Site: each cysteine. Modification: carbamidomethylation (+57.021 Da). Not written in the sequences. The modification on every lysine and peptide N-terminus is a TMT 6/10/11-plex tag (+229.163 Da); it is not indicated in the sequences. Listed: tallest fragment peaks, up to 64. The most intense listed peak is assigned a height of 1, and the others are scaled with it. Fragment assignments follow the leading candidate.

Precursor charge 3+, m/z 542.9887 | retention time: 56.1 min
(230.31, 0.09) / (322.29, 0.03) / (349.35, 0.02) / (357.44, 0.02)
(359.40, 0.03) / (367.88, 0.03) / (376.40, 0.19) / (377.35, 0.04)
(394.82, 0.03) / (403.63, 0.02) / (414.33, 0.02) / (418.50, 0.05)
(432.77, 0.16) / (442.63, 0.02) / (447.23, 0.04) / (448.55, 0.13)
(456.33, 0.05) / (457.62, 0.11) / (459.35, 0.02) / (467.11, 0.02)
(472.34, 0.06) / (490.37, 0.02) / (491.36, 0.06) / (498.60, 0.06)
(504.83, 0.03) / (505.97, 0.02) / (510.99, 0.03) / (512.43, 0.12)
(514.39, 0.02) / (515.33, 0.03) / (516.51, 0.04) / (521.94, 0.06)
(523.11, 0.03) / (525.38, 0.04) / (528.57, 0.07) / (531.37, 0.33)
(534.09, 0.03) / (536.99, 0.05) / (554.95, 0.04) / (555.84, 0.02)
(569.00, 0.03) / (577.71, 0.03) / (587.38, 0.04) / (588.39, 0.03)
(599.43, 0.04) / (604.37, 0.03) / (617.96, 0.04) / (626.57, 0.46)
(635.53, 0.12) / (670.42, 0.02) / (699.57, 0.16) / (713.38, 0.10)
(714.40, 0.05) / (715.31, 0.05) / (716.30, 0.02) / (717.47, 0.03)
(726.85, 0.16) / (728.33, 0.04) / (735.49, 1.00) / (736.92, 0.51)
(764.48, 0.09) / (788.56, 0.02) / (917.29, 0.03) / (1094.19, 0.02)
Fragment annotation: 376.40: y1 | 491.36: y2 | 604.37: y3 | 764.48: y4 | 447.23: y5^2 | 432.77: b3^2 | 512.43: b4^2 | 569.00: b5^2 | 626.57: b6^2 | 717.47: b2-NH3 | 349.35: a1
Sequence: FKECLDK
Estimated probability: 99%
Other candidates: n/a
Precursor error: +1.4 ppm
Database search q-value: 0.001
Protein: N-alpha-acetyltransferase 15, NatA auxiliary subunit (NAA15, Q9BXJ9)
Residues: 306-312
Organism: Homo sapiens
Measured neutral mass: 1625.944 Da
Residues whose order the peaks leave open: F1-K2

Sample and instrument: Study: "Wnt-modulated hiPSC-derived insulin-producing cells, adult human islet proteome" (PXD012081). The sample comes from Homo sapiens. Sample details: run type: fraction series; material: hiPSC-derived pancreatic endocrine cells and adult pancreatic islets (mixed in TMT pool); extract: basic pH reversed-phase peptide fraction. Protease for the digest: trypsin. Tandem mass spectra were obtained on Orbitrap Fusion by means of CID fragmentation. Expect fragment mass errors of up to 0.5 m/z.